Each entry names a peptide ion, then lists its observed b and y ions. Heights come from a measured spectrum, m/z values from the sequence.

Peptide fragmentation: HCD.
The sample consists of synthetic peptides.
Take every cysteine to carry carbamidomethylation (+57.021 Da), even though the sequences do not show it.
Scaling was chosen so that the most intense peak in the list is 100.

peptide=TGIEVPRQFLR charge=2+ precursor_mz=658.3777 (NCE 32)
175.119 / 100.0% (y1),
272.160 / 25.0% (b3),
401.203 / 50.0% (b4),
458.280 / 100.0% (y7^2+),
1141.636 / 25.0% (b10)

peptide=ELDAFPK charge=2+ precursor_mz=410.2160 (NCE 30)
147.113 / 15.0% (y1),
243.134 / 2.0% (b2),
244.166 / 100.0% (y2),
345.695 / 2.0% (y6^2+),
391.234 / 31.0% (y3),
462.271 / 16.0% (y4),
577.298 / 55.0% (y5),
690.382 / 3.0% (y6)

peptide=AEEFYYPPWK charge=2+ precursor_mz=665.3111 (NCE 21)
147.113 / 8.0% (y1),
201.087 / 51.0% (b2),
330.130 / 36.0% (b3),
333.192 / 2.0% (y2),
427.216 / 2.0% (y6^2+),
430.245 / 7.0% (y3),
477.198 / 16.0% (b4),
500.750 / 4.0% (y7^2+),
527.298 / 100.0% (y4),
565.271 / 13.0% (y8^2+),
629.793 / 2.0% (y9^2+),
640.261 / 19.0% (b5),
690.361 / 40.0% (y5),
803.325 / 25.0% (b6),
853.424 / 45.0% (y6),
900.377 / 3.0% (b7),
1000.493 / 42.0% (y7),
1129.535 / 40.0% (y8),
1183.510 / 5.0% (b9)

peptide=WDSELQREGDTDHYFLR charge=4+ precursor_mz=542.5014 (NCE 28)
175.119 / 4.2% (y1),
288.203 / 1.1% (y2),
302.114 / 4.2% (b2),
368.200 / 16.8% (y5^2+),
425.714 / 2.1% (y6^2+),
435.271 / 12.6% (y3),
470.225 / 3.2% (y11^3+),
476.238 / 14.7% (y7^2+),
512.911 / 5.3% (y12^3+),
533.751 / 21.1% (y8^2+),
550.606 / 16.8% (y13^3+),
562.262 / 3.2% (y9^2+),
593.620 / 11.6% (y14^3+),
598.335 / 20.0% (y4),
622.631 / 67.4% (y15^3+),
626.783 / 2.1% (y10^2+),
660.973 / 100.0% (y16^3+),
704.834 / 3.2% (y11^2+),
735.394 / 4.2% (y5),
759.331 / 3.2% (b6),
768.863 / 4.2% (y12^2+),
825.405 / 5.3% (y13^2+),
850.421 / 1.1% (y6),
889.926 / 2.1% (y14^2+)

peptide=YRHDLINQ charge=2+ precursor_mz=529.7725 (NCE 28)
147.076 / 37.0% (y1),
261.119 / 60.0% (y2),
286.632 / 7.0% (b4^2+),
320.172 / 7.0% (b2),
343.174 / 28.0% (b5^2+),
374.203 / 5.0% (y3),
399.716 / 16.0% (b6^2+),
448.241 / 12.0% (y7^2+),
456.738 / 36.0% (b7^2+),
457.231 / 51.0% (b3),
572.258 / 32.0% (b4),
685.342 / 65.0% (b5),
739.373 / 3.0% (y6),
798.426 / 100.0% (b6),
895.474 / 7.0% (y7),
912.469 / 48.0% (b7)

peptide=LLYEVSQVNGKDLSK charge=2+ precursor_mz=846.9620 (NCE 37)
147.113 / 21.0% (y1),
227.175 / 100.0% (b2),
234.145 / 32.0% (y2),
347.229 / 19.0% (y3),
390.239 / 28.0% (b3),
462.256 / 23.0% (y4),
519.281 / 30.0% (b4),
587.825 / 4.0% (y11^2+),
590.351 / 14.0% (y5),
647.372 / 39.0% (y6),
761.415 / 51.0% (y7),
860.484 / 36.0% (y8),
988.542 / 12.0% (y9),
1075.574 / 68.0% (y10),
1174.643 / 21.0% (y11),
1303.685 / 16.0% (y12),
1466.749 / 9.0% (y13)

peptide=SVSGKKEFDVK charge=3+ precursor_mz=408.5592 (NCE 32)
147.113 / 61.5% (y1),
187.108 / 28.2% (b2),
246.181 / 100.0% (y2),
361.208 / 5.1% (y3),
432.235 / 7.7% (b8^2+),
447.258 / 5.1% (y7^2+),
475.769 / 7.7% (y8^2+),
508.277 / 7.7% (y4),
519.285 / 51.3% (y9^2+),
637.319 / 12.8% (y5),
765.414 / 17.9% (y6)

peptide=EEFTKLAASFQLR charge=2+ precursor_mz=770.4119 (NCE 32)
175.119 / 10.0% (y1),
259.092 / 29.0% (b2),
288.203 / 2.0% (y2),
406.161 / 11.0% (b3),
416.262 / 3.0% (y3),
507.209 / 6.0% (b4),
517.311 / 10.0% (y9^2+),
563.330 / 5.0% (y4),
567.835 / 6.0% (y10^2+),
635.304 / 3.0% (b5),
641.369 / 8.0% (y11^2+),
650.362 / 20.0% (y5),
705.891 / 3.0% (y12^2+),
721.399 / 41.0% (y6),
748.388 / 12.0% (b6),
792.436 / 100.0% (y7),
819.425 / 5.0% (b7),
890.462 / 2.0% (b8),
905.520 / 95.0% (y8),
1033.615 / 28.0% (y9),
1134.663 / 17.0% (y10),
1281.731 / 6.0% (y11)